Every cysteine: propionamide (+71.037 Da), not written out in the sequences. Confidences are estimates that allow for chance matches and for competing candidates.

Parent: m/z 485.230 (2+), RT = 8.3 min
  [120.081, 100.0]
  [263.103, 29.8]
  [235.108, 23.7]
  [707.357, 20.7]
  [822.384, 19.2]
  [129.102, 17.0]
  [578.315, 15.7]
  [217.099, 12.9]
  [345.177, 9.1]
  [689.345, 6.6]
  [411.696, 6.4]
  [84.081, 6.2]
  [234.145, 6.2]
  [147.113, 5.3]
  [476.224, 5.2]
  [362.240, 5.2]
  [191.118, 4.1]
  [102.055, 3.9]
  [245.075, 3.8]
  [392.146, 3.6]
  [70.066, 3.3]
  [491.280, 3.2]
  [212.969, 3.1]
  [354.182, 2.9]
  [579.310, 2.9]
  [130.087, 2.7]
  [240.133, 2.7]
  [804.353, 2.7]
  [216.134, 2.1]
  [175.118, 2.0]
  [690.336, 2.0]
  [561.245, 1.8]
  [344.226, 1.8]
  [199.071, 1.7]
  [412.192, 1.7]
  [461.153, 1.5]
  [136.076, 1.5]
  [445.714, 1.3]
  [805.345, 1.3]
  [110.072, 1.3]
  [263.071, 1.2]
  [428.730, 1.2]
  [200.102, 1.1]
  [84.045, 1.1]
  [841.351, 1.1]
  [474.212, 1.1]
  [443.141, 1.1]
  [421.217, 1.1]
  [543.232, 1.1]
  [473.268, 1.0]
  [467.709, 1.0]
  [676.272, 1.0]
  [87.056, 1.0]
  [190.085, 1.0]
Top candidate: FDESEKSK (99%)
Chemical formula: C41H64N10O17
Calculated monoisotopic mass: 968.4451 Da
Explained intensity: 84%
Cleavages seen: 7 of 7
Protein's organism: Bos taurus
Peak annotations: 84.045 -> imm E-H2O; 84.081 -> imm K-NH3; 102.055 -> imm E; 120.081 -> imm F; 129.102 -> y1-H2O; 130.087 -> y1-NH3; 147.113 -> y1; 216.134 -> y2-H2O; 234.145 -> y2; 235.108 -> a2; 245.075 -> int DE; 263.103 -> b2; 344.226 -> y3-H2O; 345.177 -> y6-H2O^2; 354.182 -> y6^2; 362.240 -> y3; 392.146 -> b3; 411.696 -> y7^2; 461.153 -> int DESE; 473.268 -> y4-H2O; 476.224 -> precursor-H2O^2; 491.280 -> y4; 578.315 -> y5; 689.345 -> y6-H2O; 690.336 -> y6-NH3; 707.357 -> y6; 822.384 -> y7

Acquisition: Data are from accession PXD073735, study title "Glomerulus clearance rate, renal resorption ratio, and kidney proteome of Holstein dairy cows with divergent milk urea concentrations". Derived from Bos taurus. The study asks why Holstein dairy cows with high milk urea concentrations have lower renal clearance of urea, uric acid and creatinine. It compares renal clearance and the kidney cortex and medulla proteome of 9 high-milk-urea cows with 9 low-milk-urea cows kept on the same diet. Conditions of this sample: strain: German Holstein; material: kidney cortex and medulla; medium: total mixed ration, 15% crude protein. The proteins had been digested by trypsin. Acquisition was done on Q Exactive HF.